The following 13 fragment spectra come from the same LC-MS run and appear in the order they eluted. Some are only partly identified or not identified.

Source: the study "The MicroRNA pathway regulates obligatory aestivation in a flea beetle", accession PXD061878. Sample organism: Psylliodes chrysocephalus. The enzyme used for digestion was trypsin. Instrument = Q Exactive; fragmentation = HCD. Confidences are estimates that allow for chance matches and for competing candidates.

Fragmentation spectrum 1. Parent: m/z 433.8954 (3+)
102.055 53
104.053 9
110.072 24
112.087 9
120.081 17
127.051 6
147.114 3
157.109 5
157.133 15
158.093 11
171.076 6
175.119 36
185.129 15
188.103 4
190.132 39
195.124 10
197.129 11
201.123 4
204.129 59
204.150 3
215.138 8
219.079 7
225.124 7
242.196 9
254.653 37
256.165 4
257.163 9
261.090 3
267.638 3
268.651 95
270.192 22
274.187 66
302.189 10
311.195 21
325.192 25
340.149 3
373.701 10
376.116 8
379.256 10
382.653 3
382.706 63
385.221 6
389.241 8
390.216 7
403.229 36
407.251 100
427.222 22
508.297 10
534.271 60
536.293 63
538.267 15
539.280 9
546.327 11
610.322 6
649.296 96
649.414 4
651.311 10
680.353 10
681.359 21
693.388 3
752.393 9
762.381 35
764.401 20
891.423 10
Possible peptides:
1. RLHELDMEVR with an M+2 precursor: 99%
Explained peaks:
102.055 → imm(E)
104.053 → imm(M)
110.072 → imm(H)
112.087 → imm(R-NH3)
157.109 → y1-H2O+
158.093 → y1-NH3+
175.119 → y1+
195.124 → b3-H2O++
204.129 → b3++
242.196 → a2+
257.163 → y2-NH3+
261.090 → int. ME
267.638 → y4++
268.651 → b4++
270.192 → b2+
274.187 → y2+
325.192 → b5++
373.701 → b6-H2O++
376.116 → int. DME
379.256 → a3+
382.706 → b6++
385.221 → y3-H2O+
389.241 → b3-H2O+
403.229 → y3+
407.251 → b3+
427.222 → parent-H2O+++
508.297 → a4+
534.271 → y4+
536.293 → b4+
649.296 → y5+
762.381 → y6+
764.401 → b6+
891.423 → y7+

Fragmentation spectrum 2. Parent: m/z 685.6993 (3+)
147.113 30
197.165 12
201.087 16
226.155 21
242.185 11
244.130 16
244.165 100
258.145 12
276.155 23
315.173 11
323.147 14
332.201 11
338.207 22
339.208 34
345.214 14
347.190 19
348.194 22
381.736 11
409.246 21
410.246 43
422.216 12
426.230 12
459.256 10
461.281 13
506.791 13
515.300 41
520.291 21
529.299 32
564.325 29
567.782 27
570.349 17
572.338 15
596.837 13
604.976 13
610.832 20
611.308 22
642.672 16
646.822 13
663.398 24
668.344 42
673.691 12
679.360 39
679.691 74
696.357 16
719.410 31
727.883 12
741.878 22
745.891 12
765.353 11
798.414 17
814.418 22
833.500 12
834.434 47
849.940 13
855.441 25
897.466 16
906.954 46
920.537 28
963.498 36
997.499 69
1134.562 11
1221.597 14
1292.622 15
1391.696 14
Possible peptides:
1. KLNAHVVASHYDFLNTPK with an M+1 precursor: 99%
Explained peaks:
147.113 → y1+
226.155 → y2-H2O+
242.185 → b2+
244.165 → y2+
258.145 → int. VAS
323.147 → int. NAH
332.201 → b6++
339.208 → b3-NH3+
345.214 → y3+
381.736 → b7++
410.246 → b4-NH3+
422.216 → int. NAHV
459.256 → y4+
520.291 → b10-H2O++
529.299 → b10++
564.325 → b5+
567.782 → y9++
572.338 → y5+
604.976 → y16+++
610.832 → b11++
611.308 → y10++
642.672 → y17+++
646.822 → y11++
663.398 → b6+
668.344 → b12++
679.360 → parent-H2O+++
679.691 → parent-NH3+++
696.357 → y12++
719.410 → y6+
741.878 → b13++
745.891 → y13++
798.414 → b14++
814.418 → y14++
833.500 → b8+
834.434 → y7+
849.940 → y15++
855.441 → b15++
897.466 → b16-NH3++
906.954 → y16++
920.537 → b9+
963.498 → y17++
997.499 → y8+
1134.562 → y9+
1221.597 → y10+
1292.622 → y11+
1391.696 → y12+

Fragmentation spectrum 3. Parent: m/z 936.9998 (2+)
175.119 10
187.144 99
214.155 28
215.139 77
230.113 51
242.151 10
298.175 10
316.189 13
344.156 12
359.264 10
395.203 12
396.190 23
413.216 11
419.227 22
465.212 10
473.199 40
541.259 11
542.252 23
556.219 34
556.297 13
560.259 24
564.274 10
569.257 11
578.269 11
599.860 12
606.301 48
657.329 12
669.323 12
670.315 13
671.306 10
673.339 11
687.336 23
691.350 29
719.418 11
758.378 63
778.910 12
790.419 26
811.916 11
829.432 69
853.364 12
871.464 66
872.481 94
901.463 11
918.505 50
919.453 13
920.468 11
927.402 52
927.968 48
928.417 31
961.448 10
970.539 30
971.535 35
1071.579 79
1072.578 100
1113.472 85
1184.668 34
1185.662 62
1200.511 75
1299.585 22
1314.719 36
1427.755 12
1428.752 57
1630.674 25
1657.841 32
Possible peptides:
1. TITQNEITVITTHNTGK with an M+2 precursor: 99%
Explained peaks:
187.144 → a2+
215.139 → b2+
298.175 → b3-H2O+
316.189 → b3+
344.156 → int. TQN
419.227 → y4+
473.199 → int. TQNE
541.259 → b5-NH3+
657.329 → y6+
669.323 → b6-H2O+
670.315 → b6-NH3+
687.336 → b6+
758.378 → y7+
871.464 → y8+
901.463 → b8+
970.539 → y9+
971.535 → y9+ 13C
1071.579 → y10+
1072.578 → y10+ 13C
1184.668 → y11+
1185.662 → y11+ 13C
1427.755 → y13+
1428.752 → y13+ 13C

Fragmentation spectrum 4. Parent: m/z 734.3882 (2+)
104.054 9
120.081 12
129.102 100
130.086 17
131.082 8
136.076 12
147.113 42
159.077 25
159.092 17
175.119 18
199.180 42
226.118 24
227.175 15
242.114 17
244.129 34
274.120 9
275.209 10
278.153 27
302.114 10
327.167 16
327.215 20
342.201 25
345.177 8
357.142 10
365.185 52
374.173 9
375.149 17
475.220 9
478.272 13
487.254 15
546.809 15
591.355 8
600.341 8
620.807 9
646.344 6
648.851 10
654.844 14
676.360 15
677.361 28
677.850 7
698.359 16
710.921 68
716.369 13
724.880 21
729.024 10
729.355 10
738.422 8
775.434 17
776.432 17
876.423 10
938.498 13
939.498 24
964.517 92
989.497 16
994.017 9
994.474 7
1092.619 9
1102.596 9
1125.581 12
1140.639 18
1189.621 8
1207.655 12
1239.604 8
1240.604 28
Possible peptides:
1. ASTDKPEFLISMK with an M+1 precursor: 90%
Explained peaks:
104.054 → imm(M)
120.081 → imm(F)
129.102 → y1-H2O+
130.086 → y1-NH3+
131.082 → a2+
147.113 → y1+
159.077 → b2+
199.180 → int. LI-CO
227.175 → int. LI
242.114 → b3-H2O+
244.129 → int. DK
278.153 → y2+
327.167 → int. TDK-H2O
345.177 → int. TDK
357.142 → b4-H2O+
365.185 → y3+
374.173 → int. PEF
375.149 → b4+
478.272 → y4+
487.254 → int. PEFL
546.809 → y9++
591.355 → y5+
600.341 → int. PEFLI
646.344 → y11-NH3++
654.844 → y11++
698.359 → y12++
724.880 → parent-H2O++
729.355 → b7+
738.422 → y6+
876.423 → b8+
964.517 → y8+
989.497 → b9+
1092.619 → y9+
1102.596 → b10+
1189.621 → b11+
1207.655 → y10+

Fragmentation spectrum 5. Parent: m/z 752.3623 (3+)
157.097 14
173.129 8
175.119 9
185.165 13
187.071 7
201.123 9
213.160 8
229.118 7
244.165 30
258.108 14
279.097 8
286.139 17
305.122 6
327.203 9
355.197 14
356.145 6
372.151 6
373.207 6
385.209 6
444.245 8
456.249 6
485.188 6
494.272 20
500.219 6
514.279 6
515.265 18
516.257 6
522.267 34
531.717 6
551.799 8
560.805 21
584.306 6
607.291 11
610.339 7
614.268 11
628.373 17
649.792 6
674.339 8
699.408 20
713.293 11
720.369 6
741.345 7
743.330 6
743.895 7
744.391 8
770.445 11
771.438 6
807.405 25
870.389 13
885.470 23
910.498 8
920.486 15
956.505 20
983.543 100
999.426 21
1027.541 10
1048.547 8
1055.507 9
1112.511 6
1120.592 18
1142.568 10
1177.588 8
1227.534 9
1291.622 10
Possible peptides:
1. KEQEPEEELDAADAALAAEPK with an M+1 precursor: 99%
Explained peaks:
244.165 → y2+
258.108 → int. DAA
327.203 → int. AALA
355.197 → y3-H2O+
356.145 → int. EPE
373.207 → y3+
385.209 → int. LAAE
444.245 → y4+
485.188 → int. EPEE
500.219 → b8++
514.279 → y11++
614.268 → b10++
628.373 → y6+
649.792 → b11++
699.408 → y7+
741.345 → b6+
770.445 → y8+
870.389 → b7+
885.470 → y9+
956.505 → y10+
999.426 → b8+
1027.541 → y11+
1112.511 → b9+
1142.568 → y12+
1227.534 → b10+

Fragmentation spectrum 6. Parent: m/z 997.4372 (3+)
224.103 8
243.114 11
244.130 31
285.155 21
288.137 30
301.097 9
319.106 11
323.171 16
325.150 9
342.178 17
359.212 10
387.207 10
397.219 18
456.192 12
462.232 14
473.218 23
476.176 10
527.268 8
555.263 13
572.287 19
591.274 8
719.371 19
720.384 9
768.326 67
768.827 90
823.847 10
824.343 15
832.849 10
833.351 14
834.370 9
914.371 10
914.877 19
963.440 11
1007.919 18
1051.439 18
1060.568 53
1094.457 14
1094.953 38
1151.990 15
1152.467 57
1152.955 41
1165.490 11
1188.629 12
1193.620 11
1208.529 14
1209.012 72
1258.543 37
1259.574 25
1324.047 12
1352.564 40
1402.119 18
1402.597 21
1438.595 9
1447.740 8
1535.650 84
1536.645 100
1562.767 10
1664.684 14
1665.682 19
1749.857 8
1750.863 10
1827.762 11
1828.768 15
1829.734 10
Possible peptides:
1. GQVGMVIDSSWYEPGSESDEDKESAER with an M+3 precursor: 99%
Explained peaks:
285.155 → b3+
288.137 → int. VGM
325.150 → b4-NH3+
342.178 → b4+
387.207 → int. VGMV
456.192 → b5-NH3+
462.232 → y4+
473.218 → b5+
476.176 → int. DSSW
555.263 → b6-NH3+
572.287 → b6+
591.274 → y5+
719.371 → y6+
768.326 → y14++
768.827 → y14++ 13C
823.847 → y15-H2O++
824.343 → y15-NH3++
832.849 → y15++
833.351 → y15++ 13C
914.371 → y16++
914.877 → y16++ 13C
963.440 → y8+
1094.457 → y19++
1094.953 → y19++ 13C
1165.490 → y10+
1438.595 → y13+
1535.650 → y14+
1536.645 → y14+ 13C
1664.684 → y15+
1665.682 → y15+ 13C
1827.762 → y16+
1828.768 → y16+ 13C

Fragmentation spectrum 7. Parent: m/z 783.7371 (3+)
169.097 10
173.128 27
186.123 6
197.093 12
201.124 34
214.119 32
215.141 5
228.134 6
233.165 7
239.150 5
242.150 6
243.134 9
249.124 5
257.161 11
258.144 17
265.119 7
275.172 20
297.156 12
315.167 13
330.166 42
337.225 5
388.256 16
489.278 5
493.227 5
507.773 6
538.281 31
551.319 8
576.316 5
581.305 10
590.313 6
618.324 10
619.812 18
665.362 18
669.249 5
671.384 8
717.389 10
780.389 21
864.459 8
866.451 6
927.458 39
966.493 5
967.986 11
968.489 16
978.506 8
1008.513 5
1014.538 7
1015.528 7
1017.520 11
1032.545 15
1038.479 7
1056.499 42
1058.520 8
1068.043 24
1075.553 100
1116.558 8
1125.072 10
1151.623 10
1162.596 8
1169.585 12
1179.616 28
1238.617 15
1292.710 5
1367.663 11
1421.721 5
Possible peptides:
1. VNTVTRPYTFIEFDNYIQK with an M+1 precursor: 99%
Explained peaks:
173.128 → int. TV-CO
186.123 → a2+
197.093 → b2-NH3+
201.124 → int. TV
214.119 → b2+
215.141 → int. IE-CO
242.150 → int. IQ
243.134 → int. IE
249.124 → int. TF
257.161 → y2-H2O+
258.144 → y2-NH3+
265.119 → int. YT
275.172 → y2+
297.156 → b3-H2O+
315.167 → b3+
388.256 → y3+
507.773 → b9-H2O++
551.319 → y4+
581.305 → b10-H2O++
590.313 → b10++
665.362 → y5+
671.384 → b6+
780.389 → y6+
927.458 → y7+
967.986 → y15++
968.489 → y15++ 13C
1008.513 → y16-H2O++
1014.538 → b9-H2O+
1015.528 → b9-NH3+
1017.520 → y16++
1032.545 → b9+
1056.499 → y8+
1068.043 → y17++
1116.558 → y18-NH3++
1125.072 → y18++
1151.623 → a10+
1162.596 → b10-NH3+
1169.585 → y9+
1179.616 → b10+
1292.710 → b11+

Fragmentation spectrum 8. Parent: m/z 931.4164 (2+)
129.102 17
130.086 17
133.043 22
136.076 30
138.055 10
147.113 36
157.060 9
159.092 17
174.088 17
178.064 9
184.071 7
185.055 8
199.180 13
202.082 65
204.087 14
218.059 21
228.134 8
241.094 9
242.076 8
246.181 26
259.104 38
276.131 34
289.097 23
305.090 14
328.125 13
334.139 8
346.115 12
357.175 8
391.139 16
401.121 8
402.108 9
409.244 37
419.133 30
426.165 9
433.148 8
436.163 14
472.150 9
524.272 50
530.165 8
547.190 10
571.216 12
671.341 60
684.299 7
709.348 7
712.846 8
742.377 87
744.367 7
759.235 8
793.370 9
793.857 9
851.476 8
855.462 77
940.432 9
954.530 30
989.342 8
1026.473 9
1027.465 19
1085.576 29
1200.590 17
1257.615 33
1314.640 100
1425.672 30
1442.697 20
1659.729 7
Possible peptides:
1. NSGC(cam)QGGDMVLAFDYVK with an M+1 precursor: 99%
Explained peaks:
129.102 → y1-H2O+
130.086 → y1-NH3+
133.043 → imm(C(cam))
136.076 → imm(Y)
147.113 → y1+
174.088 → a2+
184.071 → b2-H2O+
185.055 → b2-NH3+
202.082 → b2+
218.059 → int. GC(cam)
241.094 → b3-H2O+
242.076 → b3-NH3+
246.181 → y2+
259.104 → b3+
289.097 → int. C(cam)Q
305.090 → int. SGC(cam)
334.139 → int. AFD
346.115 → int. GC(cam)Q
391.139 → a4+
401.121 → b4-H2O+
402.108 → b4-NH3+
409.244 → y3+
419.133 → b4+
426.165 → int. FDY
433.148 → int. SGC(cam)Q
524.272 → y4+
530.165 → b5-NH3+
547.190 → b5+
671.341 → y5+
712.846 → y13-H2O++
742.377 → y6+
759.235 → b8-NH3+
855.462 → y7+
954.530 → y8+
989.342 → b10-NH3+
1085.576 → y9+
1200.590 → y10+
1257.615 → y11+
1314.640 → y12+
1425.672 → y13-NH3+
1442.697 → y13+

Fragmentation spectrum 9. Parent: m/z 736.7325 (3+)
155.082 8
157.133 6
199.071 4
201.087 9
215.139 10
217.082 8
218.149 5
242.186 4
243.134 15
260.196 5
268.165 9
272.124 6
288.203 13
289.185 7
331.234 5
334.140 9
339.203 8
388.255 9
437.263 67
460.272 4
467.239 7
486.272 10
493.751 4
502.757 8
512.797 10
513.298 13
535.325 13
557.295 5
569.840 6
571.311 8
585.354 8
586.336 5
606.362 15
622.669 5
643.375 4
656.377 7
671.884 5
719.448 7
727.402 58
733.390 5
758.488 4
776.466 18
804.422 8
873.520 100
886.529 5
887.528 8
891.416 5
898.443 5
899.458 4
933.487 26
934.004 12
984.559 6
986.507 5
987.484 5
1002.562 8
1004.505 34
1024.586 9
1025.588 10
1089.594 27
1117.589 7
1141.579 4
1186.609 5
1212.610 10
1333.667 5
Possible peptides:
1. IKDQTFAEAISEPGLAFVAAK with an M+2 precursor: 99%
Explained peaks:
155.082 → int. PG
199.071 → int. SE-H2O
201.087 → int. AE
217.082 → int. SE
218.149 → y2+
242.186 → b2+
268.165 → y5++
272.124 → int. AEA
289.185 → y3+
339.203 → b3-H2O+
388.255 → y4+
437.263 → y9++
467.239 → b8++
486.272 → int. PGLAF
493.751 → b9-H2O++
502.757 → b9++
535.325 → y5+
606.362 → y6+
719.448 → y7+
733.390 → b6+
776.466 → y8+
804.422 → b7+
873.520 → y9+
984.559 → y10-H2O+
987.484 → b9-NH3+
1002.562 → y10+
1004.505 → b9+
1089.594 → y11+
1117.589 → b10+
1186.609 → b11-H2O+
1333.667 → b12+

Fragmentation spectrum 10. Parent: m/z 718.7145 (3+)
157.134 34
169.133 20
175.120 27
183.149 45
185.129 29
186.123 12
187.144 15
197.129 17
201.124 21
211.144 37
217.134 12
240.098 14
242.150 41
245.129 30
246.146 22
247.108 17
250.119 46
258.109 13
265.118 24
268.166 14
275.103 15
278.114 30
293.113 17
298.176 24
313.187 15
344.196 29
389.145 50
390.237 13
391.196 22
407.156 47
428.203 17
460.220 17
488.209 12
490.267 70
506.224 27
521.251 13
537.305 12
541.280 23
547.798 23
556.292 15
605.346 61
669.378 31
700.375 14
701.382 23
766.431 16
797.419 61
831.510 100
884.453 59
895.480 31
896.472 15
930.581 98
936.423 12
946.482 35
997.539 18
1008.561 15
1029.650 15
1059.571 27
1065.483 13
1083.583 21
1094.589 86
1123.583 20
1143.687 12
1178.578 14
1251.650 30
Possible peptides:
1. NYLKPLC(cam)GLPLSPYFSGVK with an M+1 precursor: 90%
Explained peaks:
250.119 → a2+
268.166 → int. GLP
278.114 → b2+
298.176 → int. PLS
390.237 → y4+
391.196 → b3+
490.267 → y9-H2O++
537.305 → y5+
541.280 → int. PLC(cam)GL
547.798 → y10++
700.375 → y6+
701.382 → y6+ 13C
797.419 → y7+
884.453 → y8+
946.482 → b8+
997.539 → y9+
1059.571 → b9+
1094.589 → y10+

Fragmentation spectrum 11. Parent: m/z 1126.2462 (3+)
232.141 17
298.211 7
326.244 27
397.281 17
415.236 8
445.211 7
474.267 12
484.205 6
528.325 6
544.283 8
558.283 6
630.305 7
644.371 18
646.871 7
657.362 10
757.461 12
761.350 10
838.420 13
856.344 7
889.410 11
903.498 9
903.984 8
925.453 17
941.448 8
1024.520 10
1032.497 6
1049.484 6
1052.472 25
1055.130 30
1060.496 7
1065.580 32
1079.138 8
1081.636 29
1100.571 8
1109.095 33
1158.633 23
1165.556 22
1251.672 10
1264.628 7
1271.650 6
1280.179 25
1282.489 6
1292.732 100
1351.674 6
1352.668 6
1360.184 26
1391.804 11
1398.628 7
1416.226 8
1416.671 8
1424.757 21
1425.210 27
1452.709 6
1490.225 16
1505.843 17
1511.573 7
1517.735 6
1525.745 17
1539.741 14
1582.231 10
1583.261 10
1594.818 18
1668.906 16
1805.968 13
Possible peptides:
1. VLLAMEC(cam)GWVSPNIHYNVPNPNLLGIIEGR with an M+1 precursor: 99%
Explained peaks:
232.141 → y2+
298.211 → int. LLA
326.244 → b3+
397.281 → b4+
445.211 → int. LAME
474.267 → y4+
528.325 → b5+
644.371 → y6+
646.871 → y12++
657.362 → b6+
757.461 → y7+
903.498 → y16++
1032.497 → a9+
1060.496 → b9+
1065.580 → y19++
1081.636 → y10+
1100.571 → y20-NH3++
1109.095 → y20++
1158.633 → y21++
1251.672 → y22++
1271.650 → y23-NH3++
1280.179 → y23++
1292.732 → y12+
1351.674 → y24-NH3++
1360.184 → y24++
1391.804 → y13+
1490.225 → y26++
1505.843 → y14+
1525.745 → y27++
1668.906 → y15+
1805.968 → y16+

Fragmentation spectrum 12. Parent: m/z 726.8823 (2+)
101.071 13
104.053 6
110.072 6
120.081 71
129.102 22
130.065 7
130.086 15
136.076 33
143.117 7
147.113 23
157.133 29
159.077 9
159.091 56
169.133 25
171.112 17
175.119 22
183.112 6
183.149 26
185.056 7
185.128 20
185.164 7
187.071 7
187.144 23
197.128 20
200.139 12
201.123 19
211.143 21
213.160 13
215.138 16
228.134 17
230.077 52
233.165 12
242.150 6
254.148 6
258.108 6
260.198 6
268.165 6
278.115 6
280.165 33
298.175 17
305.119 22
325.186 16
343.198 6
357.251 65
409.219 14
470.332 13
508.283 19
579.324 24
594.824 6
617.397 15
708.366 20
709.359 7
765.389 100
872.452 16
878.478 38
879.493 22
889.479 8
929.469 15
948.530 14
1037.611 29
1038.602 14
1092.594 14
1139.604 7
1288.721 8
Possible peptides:
1. NN(deam)WGTYVFLPLK: 65%
2. N(deam)NWGTYVFLPLK: 25%
Explained peaks (first sequence):
120.081 → imm(F)
129.102 → y1-H2O+
130.086 → y1-NH3+
136.076 → imm(Y)
147.113 → y1+
159.091 → imm(W)
230.077 → b2+
260.198 → y2+
357.251 → y3+
470.332 → y4+
617.397 → y5+
1037.611 → y9+

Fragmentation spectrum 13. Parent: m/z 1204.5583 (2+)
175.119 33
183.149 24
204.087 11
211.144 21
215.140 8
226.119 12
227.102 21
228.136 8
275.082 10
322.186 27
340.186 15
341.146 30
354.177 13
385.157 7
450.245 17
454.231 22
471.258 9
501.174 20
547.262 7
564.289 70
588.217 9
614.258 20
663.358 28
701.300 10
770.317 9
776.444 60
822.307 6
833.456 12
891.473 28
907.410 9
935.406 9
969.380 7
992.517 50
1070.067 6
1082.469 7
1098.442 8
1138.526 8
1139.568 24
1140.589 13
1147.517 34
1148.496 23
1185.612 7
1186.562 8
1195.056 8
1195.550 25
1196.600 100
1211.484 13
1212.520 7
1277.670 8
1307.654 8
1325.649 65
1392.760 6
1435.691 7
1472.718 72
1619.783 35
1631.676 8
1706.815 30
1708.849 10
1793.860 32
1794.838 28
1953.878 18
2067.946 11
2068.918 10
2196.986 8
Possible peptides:
1. LPENC(cam)SSFFEGFTDLVNQFR with an M+1 precursor: 99%
Explained peaks:
175.119 → y1+
183.149 → a2+
211.144 → b2+
227.102 → int. PE
275.082 → int. NC(cam)
322.186 → y2+
340.186 → b3+
341.146 → int. PEN
450.245 → y3+
454.231 → b4+
501.174 → int. PENC(cam)
547.262 → y4-NH3+
564.289 → y4+
614.258 → b5+
663.358 → y5+
701.300 → b6+
770.317 → b7-H2O+
776.444 → y6+
891.473 → y7+
935.406 → b8+
992.517 → y8+
1082.469 → b9+
1138.526 → y19-H2O++
1139.568 → y9+
1147.517 → y19++
1195.056 → parent-H2O++
1195.550 → parent-NH3++
1196.600 → y10+
1211.484 → b10+
1307.654 → y11-H2O+
1325.649 → y11+
1472.718 → y12+
1619.783 → y13+
1631.676 → b14+
1706.815 → y14+
1793.860 → y15+
1953.878 → y16+
2067.946 → y17+
2068.918 → b18-NH3+
2196.986 → y18+